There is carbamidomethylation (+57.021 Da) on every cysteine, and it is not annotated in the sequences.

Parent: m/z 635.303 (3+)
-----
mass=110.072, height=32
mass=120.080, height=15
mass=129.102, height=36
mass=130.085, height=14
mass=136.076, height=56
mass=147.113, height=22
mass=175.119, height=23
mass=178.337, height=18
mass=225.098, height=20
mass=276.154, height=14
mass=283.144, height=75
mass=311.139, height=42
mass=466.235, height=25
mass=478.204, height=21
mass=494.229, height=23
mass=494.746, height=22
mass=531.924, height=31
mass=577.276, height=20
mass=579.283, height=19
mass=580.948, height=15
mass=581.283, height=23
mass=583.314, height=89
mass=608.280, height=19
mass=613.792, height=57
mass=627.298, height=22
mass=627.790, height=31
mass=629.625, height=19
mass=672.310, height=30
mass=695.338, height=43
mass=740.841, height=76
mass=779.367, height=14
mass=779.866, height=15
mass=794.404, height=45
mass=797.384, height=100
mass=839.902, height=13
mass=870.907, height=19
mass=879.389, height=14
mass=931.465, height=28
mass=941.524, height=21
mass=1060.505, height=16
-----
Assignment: YFLHQSREETEHAEK
Confidence in the match: 99%
Modified residues: none; Calculated monoisotopic mass: 1902.8860 Da; Matched intensity: 61%; Bond coverage: 8 of 14; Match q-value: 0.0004; From protein: Ferritin, mitochondrial (FTMT, Q8N4E7); Location: 114-128; Protein's organism: Homo sapiens; Stretches of unproven order: S6-H12
Fragment annotation:
| m/z | ion |
|---|---|
| 110.072 | immonium H |
| 120.080 | immonium F |
| 129.102 | y1-H2O |
| 130.085 | y1-NH3 |
| 136.076 | immonium Y |
| 147.113 | y1 |
| 276.154 | y2 |
| 283.144 | a2 |
| 311.139 | b2 |
| 466.235 | y4-H2O |
| 478.204 | y8-NH3++ |
| 494.229 | y12+++ |
| 531.924 | y13+++ |
| 580.948 | y14+++ |
| 581.283 | y14+++ iso1 |
| 608.280 | y10++ |
| 629.625 | precursor-NH3+++ |
| 672.310 | y11++ |
| 740.841 | y12++ |
| 779.367 | b12++ |
| 779.866 | b12++ iso1 |
| 797.384 | y13++ |
| 870.907 | y14++ |
| 879.389 | b14++ |

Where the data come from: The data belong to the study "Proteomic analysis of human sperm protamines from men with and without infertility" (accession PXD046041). The sample was obtained from Homo sapiens. Sample details: material: sperm; extract: acid-extracted protamines, gel bands of protamine 1 and 2. Proteins were digested with trypsin. Instrument for these spectra: Orbitrap Fusion Lumos.